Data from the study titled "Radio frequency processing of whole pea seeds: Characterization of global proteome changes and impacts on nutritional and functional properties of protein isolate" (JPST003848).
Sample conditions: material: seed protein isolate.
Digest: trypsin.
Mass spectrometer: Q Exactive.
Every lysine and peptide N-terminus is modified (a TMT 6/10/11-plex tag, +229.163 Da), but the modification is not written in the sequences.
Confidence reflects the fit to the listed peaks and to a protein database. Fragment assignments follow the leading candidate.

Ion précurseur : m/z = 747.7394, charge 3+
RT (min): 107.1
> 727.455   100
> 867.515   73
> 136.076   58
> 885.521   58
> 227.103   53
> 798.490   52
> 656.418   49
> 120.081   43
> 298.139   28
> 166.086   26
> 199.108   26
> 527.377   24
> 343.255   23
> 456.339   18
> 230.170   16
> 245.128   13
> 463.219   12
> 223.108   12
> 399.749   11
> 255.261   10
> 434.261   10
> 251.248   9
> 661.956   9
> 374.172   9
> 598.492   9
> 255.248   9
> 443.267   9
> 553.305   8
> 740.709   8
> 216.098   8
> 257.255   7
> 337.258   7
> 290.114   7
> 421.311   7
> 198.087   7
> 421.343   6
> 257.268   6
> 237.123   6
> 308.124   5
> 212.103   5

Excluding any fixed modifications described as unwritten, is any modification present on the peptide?
No modification to report.

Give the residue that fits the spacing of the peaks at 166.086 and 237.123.
The spacing comes out at 71.037. That corresponds to alanine (A), residue mass 71.037.

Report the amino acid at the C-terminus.
Residue: phenylalanine (F).

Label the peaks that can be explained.
mz,ion
120.081,immonium F
136.076,immonium Y
166.086,y(1)
198.087,internal SQ-H2O
199.108,internal PE-CO
216.098,internal SQ
227.103,internal PE
230.170,tag ion
237.123,y(2)
245.128,internal FP
290.114,internal SYG-H2O
298.139,internal PEA
308.124,internal SYG
343.255,b(1)
374.172,internal FPE
443.267,internal VVFP
456.339,b(2)
463.219,y(4)
527.377,b(3)
656.418,b(4)
727.455,b(5)
798.490,b(6)
867.515,b(7)-H2O
885.521,b(7)

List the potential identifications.
LLAEAASYGSQLVVFPEAF
Posterior probability: 99%